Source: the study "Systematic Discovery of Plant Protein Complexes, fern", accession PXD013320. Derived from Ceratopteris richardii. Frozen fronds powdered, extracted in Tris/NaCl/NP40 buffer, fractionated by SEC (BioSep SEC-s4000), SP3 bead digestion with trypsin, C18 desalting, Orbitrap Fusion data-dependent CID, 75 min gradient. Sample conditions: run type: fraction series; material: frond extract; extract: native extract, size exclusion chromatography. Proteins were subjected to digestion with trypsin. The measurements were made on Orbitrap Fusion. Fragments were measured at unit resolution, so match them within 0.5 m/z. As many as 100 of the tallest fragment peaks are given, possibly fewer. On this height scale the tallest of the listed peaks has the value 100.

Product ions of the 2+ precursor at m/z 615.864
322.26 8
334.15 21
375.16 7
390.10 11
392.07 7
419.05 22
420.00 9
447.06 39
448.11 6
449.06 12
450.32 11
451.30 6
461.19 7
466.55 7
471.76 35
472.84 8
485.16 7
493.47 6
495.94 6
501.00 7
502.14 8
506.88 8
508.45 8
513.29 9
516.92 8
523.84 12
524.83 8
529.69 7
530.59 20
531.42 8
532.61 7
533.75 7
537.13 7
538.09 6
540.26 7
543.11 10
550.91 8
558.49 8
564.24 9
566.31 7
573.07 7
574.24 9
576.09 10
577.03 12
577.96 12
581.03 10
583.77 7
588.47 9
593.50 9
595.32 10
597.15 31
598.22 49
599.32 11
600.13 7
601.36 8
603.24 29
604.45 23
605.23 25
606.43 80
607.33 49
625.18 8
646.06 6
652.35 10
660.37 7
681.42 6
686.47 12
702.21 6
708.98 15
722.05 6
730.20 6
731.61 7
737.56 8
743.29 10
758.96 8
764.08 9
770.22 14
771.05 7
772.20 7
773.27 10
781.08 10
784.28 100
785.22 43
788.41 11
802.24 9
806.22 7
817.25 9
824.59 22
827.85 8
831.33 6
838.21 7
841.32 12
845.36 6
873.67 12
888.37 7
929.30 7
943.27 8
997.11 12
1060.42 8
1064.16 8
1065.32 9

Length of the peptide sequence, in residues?
11 residues.

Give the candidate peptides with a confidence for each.
VAYLPILASQR (prob. 98%)

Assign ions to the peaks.
| m/z | ion |
|---|---|
| 334.15 | b3 |
| 390.10 | y3 |
| 419.05 | a4 |
| 447.06 | b4 |
| 448.11 | b4 13C |
| 461.19 | y4 |
| 574.24 | y5 |
| 606.43 | p-H2O++ |
| 770.22 | b7 |
| 771.05 | b7 13C |
| 784.28 | y7 |
| 785.22 | y7 13C |
| 841.32 | b8 |
| 1060.42 | y9 |

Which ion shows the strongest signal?
mz=784.28; ion=y7; description=the last 7 residues (PILASQR), charge 1+